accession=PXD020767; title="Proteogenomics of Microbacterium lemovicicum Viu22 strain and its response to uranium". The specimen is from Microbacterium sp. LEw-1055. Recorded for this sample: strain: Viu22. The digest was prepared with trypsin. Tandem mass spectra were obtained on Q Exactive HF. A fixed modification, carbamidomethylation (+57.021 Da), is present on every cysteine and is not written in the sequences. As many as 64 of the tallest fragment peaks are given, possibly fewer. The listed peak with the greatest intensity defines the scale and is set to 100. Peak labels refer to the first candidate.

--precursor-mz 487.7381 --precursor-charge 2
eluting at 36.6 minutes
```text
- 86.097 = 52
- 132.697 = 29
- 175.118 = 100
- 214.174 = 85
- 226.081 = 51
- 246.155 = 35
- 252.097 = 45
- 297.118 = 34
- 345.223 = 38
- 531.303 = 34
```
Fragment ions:
ion	m/z
y1	175.118
y2	246.155
y3	345.223
y4	531.303
b2-H2O	226.081
b3-H2O	297.118
Candidate sequences:
#1 ENAEWVAR	almost certain, 99%
PTMs: none
Chemical formula: C42H63N13O14
Precursor mass error: -0.1 ppm
Matched intensity: 58%
Bond coverage: 4 of 7
Precursor neutral mass: 973.462 Da
Residues whose order the peaks leave open: E1-E4